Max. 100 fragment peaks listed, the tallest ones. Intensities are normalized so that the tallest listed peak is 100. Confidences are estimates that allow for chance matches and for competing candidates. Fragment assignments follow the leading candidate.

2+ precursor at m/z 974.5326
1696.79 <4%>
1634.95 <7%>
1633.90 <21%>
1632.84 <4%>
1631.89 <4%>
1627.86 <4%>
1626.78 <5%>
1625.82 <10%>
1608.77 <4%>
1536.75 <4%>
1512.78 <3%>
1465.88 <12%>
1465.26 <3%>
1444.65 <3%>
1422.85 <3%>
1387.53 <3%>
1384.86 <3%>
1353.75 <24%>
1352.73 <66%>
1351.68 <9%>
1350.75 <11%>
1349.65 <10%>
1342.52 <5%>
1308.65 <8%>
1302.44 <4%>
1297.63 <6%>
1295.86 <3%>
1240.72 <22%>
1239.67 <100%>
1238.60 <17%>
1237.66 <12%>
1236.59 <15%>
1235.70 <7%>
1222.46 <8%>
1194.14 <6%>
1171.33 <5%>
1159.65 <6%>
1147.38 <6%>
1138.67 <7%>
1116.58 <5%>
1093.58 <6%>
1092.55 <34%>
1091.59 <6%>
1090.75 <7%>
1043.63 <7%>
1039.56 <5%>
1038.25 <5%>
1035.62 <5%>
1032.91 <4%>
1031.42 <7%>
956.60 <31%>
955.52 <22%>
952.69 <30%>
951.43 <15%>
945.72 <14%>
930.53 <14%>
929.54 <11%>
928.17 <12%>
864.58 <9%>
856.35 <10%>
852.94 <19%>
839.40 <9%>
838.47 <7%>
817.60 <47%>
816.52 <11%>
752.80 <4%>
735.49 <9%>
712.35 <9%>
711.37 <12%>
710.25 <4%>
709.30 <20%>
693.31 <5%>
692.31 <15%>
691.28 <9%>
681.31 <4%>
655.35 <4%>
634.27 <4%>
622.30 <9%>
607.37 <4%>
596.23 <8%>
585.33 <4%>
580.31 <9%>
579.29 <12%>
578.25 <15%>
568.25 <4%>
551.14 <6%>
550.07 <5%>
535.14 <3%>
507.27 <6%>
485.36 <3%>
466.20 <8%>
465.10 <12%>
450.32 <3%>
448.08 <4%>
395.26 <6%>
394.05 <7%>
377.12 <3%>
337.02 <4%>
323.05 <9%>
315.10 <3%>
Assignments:
y3 +ATK[+4.0251]: 323.05
y5 +AI: 507.27
y6 +D: 622.30
y7 +I: 735.49
y8 +E: 864.58
y10 +ID: 1092.55
y11 +F: 1239.67
y12 +I: 1352.73
y13 +I: 1465.88
y15 +PA: 1633.90
y15(2+): 817.60
y16(2+) +A: 852.94
b3 +ENA: 315.10
b6 +PAI: 596.23
b7 +I: 709.30
b8 +F: 856.35
b14: 1512.78
b15 +I: 1625.82
b16 +A: 1696.79
b4-18: 394.05
b5-18: 465.10
b6-18: 578.25
b7-18: 691.28
b7-17: 692.31
b8-18: 838.47
b8-17: 839.40
b9-18: 951.43
b12-18: 1308.65
b15-17: 1608.77
a6: 568.25
a7: 681.31
b7-17+i: 693.31
b7+i: 710.25
y10+i: 1093.58
y11+i: 1240.72
y12+i: 1353.75
b15+i: 1626.78
y15+i: 1634.95
Assignment: ENAPAIIFIDEIDAIATK[+4.0251] (prob. 99%)
PTMs: a SILAC label on K18
Precursor mass error: +0.2 ppm
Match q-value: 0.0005
Source protein: 26S proteasome regulatory subunit 6B (PSMC4, P43686)
Location: 256-273
Precursor neutral mass: 1947.051 Da
Residues the ladder does not order: E1-N2, P4-A5, I9-D10, T17-K18

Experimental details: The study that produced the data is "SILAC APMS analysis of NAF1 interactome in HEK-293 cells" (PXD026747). Sample organism: Homo sapiens. Sample details: strain: Flp-In T-REx 293; material: cells; time: 3 h induction. The proteins underwent trypsin digestion. Instrument used: LTQ Orbitrap Elite. MS2 resolution: low (0.5 m/z tolerance).